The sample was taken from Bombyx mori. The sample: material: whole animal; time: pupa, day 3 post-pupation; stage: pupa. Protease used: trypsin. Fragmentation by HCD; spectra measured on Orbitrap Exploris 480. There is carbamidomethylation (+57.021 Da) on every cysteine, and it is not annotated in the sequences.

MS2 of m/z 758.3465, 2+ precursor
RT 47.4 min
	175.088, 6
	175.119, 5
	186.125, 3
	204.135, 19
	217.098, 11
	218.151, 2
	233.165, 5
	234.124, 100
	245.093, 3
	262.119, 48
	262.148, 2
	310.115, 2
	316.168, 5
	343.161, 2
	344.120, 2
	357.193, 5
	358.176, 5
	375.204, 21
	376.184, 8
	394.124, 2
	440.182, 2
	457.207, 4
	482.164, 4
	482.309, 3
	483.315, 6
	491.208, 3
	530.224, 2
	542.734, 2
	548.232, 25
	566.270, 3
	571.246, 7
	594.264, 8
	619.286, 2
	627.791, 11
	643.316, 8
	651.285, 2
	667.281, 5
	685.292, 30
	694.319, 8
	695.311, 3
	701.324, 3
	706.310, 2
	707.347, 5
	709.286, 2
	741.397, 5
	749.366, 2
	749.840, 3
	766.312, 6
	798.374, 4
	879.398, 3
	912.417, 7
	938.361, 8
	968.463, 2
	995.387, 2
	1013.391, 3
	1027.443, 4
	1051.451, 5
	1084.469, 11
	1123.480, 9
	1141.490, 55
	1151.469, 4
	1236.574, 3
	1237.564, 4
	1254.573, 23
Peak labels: 186.125 (y_2-H2O), 204.135 (y_2), 234.124 (a_2), 245.093 (b_2-NH3), 262.119 (b_2), 310.115 (int. HGD), 343.161 (int. DNI), 344.120 (int. GGDN), 357.193 (b_3-H2O), 358.176 (b_3-NH3), 375.204 (b_3), 376.184 (y_4), 491.208 (y_5), 530.224 (y_6-H2O), 542.734 (y_11²⁺), 548.232 (y_6), 571.246 (y_12²⁺), 627.791 (y_13²⁺), 667.281 (y_7-H2O), 685.292 (y_7), 701.324 (y_14²⁺), 749.840 (p-NH3²⁺), 798.374 (y_8), 912.417 (y_9), 968.463 (b_9), 1027.443 (y_10), 1084.469 (y_11), 1123.480 (b_11-NH3), 1141.490 (y_12), 1236.574 (y_13-H2O), 1254.573 (y_13)
Candidates, best first:
1. NFLGGDNIHGDGN[+0.9840]GK (very strong)
Elemental formula: C63H94N20O24 | Theoretical neutral mass: 1514.6750 Da | Matched intensity: 75% | Bonds covered: 12 of 14 | Protein match: Odorant binding protein (fmxg11J9, C0SQ82) | Location: 131-145 | Protein's organism: Bombyx mori | Measured neutral mass: 1514.678 Da | Order not shown by the fragments: G12-N13, G14-K15